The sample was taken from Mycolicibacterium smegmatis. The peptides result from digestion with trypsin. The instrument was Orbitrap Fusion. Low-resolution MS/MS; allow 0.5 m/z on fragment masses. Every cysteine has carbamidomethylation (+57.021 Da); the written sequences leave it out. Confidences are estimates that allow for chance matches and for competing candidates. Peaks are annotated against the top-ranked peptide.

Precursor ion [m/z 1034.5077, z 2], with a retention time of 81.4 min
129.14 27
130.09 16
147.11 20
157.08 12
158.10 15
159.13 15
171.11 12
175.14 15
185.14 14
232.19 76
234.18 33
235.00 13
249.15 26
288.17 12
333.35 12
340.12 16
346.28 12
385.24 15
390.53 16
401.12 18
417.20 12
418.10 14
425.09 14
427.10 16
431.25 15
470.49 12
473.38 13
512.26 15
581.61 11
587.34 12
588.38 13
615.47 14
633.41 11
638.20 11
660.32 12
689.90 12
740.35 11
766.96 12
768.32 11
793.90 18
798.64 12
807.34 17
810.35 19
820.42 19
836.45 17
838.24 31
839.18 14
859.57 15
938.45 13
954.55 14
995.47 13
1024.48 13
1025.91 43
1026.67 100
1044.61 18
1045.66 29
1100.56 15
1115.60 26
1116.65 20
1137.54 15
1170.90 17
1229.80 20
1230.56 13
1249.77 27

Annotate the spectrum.
precursor-H2O++ at 1025.91, y2+ at 234.18, y8+ at 838.24, y1-H2O+ at 129.14, b11+ at 1115.60, b11+ M+1 at 1116.65, y1+ at 147.11, y8-H2O+ at 820.42, b10+ at 1044.61, b4+ at 401.12, y11+ at 1137.54, y8+ M+1 at 839.18, y10+ at 1024.48, b2+ at 171.11, y3+ at 333.35, y12++ at 633.41

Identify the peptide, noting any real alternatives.
GLDDATTEKLADAFTEGVSK (prob. 0.99)

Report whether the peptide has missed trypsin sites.
After K9; 1 in total.

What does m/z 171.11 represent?
What appears at m/z 171.11 is b2+, namely the first 2 residues (GL), charge 1+.

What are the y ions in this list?
y1, y2, y3, y8, y10, y11 and y12.

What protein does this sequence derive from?
3-ketosteroid-9-alpha-monooxygenase, oxygenase component (kshA, A0R4R3), residues 278 to 297.